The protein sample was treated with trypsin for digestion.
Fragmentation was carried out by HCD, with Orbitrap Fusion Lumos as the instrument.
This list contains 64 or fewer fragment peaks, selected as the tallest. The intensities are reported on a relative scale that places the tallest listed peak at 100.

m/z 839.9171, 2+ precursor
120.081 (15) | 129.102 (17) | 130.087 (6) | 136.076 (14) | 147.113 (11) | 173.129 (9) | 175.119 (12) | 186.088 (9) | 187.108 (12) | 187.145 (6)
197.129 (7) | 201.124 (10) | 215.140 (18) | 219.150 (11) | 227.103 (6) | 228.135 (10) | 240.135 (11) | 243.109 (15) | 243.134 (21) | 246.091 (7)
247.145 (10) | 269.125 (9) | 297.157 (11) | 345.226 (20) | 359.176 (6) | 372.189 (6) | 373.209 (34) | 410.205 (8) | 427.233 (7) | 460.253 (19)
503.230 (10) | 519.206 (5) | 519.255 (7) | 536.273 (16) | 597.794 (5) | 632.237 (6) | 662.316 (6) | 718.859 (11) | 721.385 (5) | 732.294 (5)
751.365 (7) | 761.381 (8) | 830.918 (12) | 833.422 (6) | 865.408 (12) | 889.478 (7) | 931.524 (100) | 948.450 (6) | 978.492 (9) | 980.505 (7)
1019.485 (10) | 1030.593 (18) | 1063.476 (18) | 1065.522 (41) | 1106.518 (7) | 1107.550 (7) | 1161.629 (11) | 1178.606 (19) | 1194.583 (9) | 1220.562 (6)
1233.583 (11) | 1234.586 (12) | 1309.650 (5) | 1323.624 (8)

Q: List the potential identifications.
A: ELIESSMKEIAEGSR
Match confidence: 99%

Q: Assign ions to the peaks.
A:
175.12: y1+
215.14: a2+
243.13: b2+
372.19: y7-H2O++
519.26: y5+
597.79: y11++
662.32: y12++
718.86: y13++
761.38: y7+
830.92: precursor-H2O++
889.48: y8+
1107.55: y10+
1194.58: y11+
1323.62: y12+

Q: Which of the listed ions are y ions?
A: y1, y5, y7, y8, y10, y11, y12 and y13.

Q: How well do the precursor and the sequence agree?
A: Compared with the calculated m/z (839.9195), the error amounts to -2.8 ppm.

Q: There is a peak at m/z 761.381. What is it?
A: The ion y7+ gives the peak at m/z 761.381; it corresponds to the last 7 residues (EIAEGSR), charge 1+.

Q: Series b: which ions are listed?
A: b2.